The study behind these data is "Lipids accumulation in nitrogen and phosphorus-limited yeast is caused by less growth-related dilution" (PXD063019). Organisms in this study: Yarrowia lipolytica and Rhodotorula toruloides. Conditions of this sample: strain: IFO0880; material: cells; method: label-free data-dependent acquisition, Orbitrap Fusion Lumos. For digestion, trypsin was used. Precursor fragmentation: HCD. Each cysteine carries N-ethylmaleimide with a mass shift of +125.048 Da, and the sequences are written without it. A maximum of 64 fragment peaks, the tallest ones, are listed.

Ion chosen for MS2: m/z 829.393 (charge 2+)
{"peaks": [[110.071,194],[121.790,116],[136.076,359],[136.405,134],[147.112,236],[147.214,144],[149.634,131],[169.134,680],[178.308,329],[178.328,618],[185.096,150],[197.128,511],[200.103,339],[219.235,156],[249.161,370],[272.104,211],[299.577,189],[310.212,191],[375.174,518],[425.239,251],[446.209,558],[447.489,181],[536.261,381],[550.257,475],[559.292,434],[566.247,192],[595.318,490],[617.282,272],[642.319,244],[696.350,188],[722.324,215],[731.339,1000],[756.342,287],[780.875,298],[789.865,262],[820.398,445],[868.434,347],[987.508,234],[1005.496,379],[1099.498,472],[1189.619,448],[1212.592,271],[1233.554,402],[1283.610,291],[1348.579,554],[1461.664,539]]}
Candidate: PVLDCHTAHIACK (confidence 99%)
Mods: only the fixed ones
Theoretical neutral mass: 1656.7752 Da
Cleavages seen: 11 of 12
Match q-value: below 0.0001
Annotated peaks: 110.071: imm. H, 147.112: y1, 169.134: a2, 197.128: b2, 310.212: b3, 375.174: y2, 425.239: b4, 446.209: y3, 550.257: b9++, 559.292: y4, 617.282: y9++, 642.319: b11++, 696.350: y5, 722.324: y11-H2O++, 731.339: y11++, 756.342: b12++, 780.875: y12++, 820.398: precursor-H2O++, 868.434: y7, 1005.496: y8, 1099.498: b9, 1212.592: b10, 1233.554: y9, 1283.610: b11, 1348.579: y10, 1461.664: y11